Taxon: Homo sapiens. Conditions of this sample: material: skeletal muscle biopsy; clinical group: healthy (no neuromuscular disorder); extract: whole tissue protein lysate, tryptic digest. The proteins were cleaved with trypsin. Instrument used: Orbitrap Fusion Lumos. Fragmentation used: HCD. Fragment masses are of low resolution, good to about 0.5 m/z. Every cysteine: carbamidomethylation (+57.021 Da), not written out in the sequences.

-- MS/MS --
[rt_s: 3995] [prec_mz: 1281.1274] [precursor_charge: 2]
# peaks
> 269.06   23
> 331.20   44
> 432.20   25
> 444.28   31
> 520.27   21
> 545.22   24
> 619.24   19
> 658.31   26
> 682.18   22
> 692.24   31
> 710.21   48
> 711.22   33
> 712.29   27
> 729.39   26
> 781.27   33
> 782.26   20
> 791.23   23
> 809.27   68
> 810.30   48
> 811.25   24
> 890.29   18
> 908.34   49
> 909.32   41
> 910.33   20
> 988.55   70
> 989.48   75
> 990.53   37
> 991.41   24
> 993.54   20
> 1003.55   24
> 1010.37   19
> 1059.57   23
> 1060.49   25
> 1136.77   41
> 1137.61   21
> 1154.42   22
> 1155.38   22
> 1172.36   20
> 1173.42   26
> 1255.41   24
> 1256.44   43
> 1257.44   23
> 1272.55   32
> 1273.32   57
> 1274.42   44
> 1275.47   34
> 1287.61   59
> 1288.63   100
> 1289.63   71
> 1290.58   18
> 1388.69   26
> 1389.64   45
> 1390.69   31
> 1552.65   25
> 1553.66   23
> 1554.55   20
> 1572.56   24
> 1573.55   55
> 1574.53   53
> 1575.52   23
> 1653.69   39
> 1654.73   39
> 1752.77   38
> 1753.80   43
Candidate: ECPEGHVVTYTPMAPGN(deam)YLIAIK (prob. 80%)
Observed mass: 2560.240 Da
Peak assignments: 331.20 (y3), 444.28 (y4), 545.22 (a5), 682.18 (a6), 692.24 (b6-18), 710.21 (b6), 781.27 (a7), 791.23 (b7-18), 809.27 (b7), 890.29 (b8-18), 908.34 (b8), 989.48 (y9), 990.53 (y9 iso1), 1059.57 (b19^2), 1060.49 (y10), 1136.77 (y21^2), 1154.42 (b10-18), 1155.38 (b10-17), 1172.36 (b10), 1255.41 (b11-18), 1288.63 (y12), 1289.63 (y12 iso1), 1389.64 (y13), 1390.69 (y13 iso1), 1552.65 (y14), 1553.66 (y14 iso1), 1572.56 (b14), 1653.69 (y15), 1654.73 (y15 iso1), 1752.77 (y16), 1753.80 (y16 iso1)